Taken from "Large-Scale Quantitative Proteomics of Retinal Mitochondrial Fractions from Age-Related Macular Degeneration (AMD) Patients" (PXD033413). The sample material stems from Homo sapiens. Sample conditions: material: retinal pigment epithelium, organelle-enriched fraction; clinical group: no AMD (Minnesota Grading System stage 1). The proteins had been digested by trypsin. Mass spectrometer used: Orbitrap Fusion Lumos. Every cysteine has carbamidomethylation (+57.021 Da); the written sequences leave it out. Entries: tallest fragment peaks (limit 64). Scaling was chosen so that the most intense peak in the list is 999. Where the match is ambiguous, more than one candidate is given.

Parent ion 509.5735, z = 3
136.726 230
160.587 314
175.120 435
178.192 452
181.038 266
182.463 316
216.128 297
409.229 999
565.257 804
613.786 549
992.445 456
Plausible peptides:
- AQTPHEDGGPQPHR (prob. 0.90)
Mass error: -2.3 ppm
Intensity explained: 63%
Cleavages seen: 5 of 13
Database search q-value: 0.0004
Neutral mass: 1525.699 Da
Identified fragments:
- y3, 409.229
- y10^2, 565.257
- y11^2, 613.786
- y9, 992.445
- y1, 175.120